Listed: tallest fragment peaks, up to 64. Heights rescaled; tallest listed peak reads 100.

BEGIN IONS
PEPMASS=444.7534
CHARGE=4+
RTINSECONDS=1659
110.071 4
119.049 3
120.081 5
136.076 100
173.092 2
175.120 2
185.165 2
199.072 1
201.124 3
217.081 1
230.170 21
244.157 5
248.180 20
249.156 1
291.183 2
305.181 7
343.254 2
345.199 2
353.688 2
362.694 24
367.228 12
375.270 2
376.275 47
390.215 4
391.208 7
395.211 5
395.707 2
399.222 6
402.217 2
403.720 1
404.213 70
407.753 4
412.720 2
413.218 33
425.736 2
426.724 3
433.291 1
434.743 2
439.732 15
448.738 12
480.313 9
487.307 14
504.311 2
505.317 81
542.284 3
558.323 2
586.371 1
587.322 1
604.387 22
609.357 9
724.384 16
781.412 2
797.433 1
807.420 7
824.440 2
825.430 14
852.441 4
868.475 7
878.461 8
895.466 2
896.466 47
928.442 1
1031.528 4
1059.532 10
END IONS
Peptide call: [TMT6plex]-HLEDTAYLVEK[TMT6plex] (high, 99%)
Modifications: a TMT 6/10/11-plex tag on the N-terminus and a TMT 6/10/11-plex tag on K11
Chemical formula: C75[13C]8H132N16[15N]2O24
Error: -1.5 ppm
Backbone bonds with an ion: 10 of 10
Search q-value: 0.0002
Taxon: Homo sapiens
Measured neutral mass: 1774.984 Da
Peak labels: 136.076 [imm(Y)]; 505.317 [y(2)]; 404.213 [b(5)-18^2+]; 376.275 [y(1)]; 896.466 [b(6)]; 413.218 [b(5)^2+]; 362.694 [b(4)^2+]; 604.387 [y(3)]; 230.170 [cleaved tag]; 724.384 [b(4)]; 439.732 [b(6)-18^2+]; 825.430 [b(5)]; 487.307 [y(2)-18]; 367.228 [b(1)]; 448.738 [b(6)^2+]; 1059.532 [b(7)]; 480.313 [b(2)]; 609.357 [b(3)]; 878.461 [b(6)-18]; 868.475 [a(6)]; 305.181 [b(3)^2+]; 807.420 [b(5)-18]; 244.157 [y(2)-18^2+]; 1031.528 [a(7)]; 110.071 [imm(H)]; 173.092 [internal TA]; 353.688 [b(4)-18^2+]; 199.072 [internal DT-18]; 217.081 [internal DT]; 586.371 [y(3)-18]; 797.433 [a(5)]

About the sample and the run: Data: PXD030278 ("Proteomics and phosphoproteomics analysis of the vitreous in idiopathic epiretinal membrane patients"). The sample is from Homo sapiens. The sample: material: vitreous humor. Enzyme: trypsin. Spectra from Orbitrap Exploris 480, fragmentation method HCD.